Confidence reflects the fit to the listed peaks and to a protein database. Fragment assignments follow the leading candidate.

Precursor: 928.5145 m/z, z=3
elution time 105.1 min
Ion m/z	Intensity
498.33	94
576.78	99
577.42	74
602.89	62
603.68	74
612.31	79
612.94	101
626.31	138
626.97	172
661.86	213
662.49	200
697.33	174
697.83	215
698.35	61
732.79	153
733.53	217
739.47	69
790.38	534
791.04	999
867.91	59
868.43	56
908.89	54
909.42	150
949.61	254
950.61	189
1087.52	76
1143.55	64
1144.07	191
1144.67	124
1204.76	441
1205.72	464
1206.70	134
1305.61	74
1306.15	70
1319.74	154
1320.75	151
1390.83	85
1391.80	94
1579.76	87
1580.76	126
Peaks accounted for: 498.33 y4, 739.47 y7, 949.61 y9, 1204.76 y12, 602.89 y12++, 1319.74 y13, 1390.83 y14, 576.78 b7++, 626.31 b8++, 661.86 b9++, 697.83 b10++, 732.79 b11++, 1579.76 b12, 790.38 b12++, 867.91 b14++, 1087.52 b19++, 1144.07 b20++, 908.89 b15-H2O++, 950.61 y9 isotope, 1320.75 y13 isotope
Peptide candidates:
1. [+304.2071]-FLHFMDGVAAADPGTPIGALPLLR	99%
Modifications: a TMTpro tag on the N-terminus
Molecular formula: C123[13C]7H204N30[15N]2O33S
Mass error: +1.9 ppm
Matched intensity: 49%
Cleavages seen: 11 of 23
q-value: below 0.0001
Protein match: Siderophore biosynthesis non-ribosomal peptide synthetase modules, Bacillibactin synthetase component F (KY5_0303c, A0A291Q0R2)
Location: 423-446
Organism: Streptomyces formicae
Precursor neutral mass: 2782.522 Da
Order taken from the database: F1-G7, P13-G14, P16-I17, G18-A19, P21-R24

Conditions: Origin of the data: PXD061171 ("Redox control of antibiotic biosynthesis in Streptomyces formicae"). Sample species: Streptomyces formicae. Conditions of this sample: material: whole-cell biomass; medium: SFM agar; time: 5 days growth. The proteins were cleaved with trypsin. The instrument in this experiment was Orbitrap Eclipse; ions were fragmented by CID. Fragment m/z values are accurate only to about 0.5.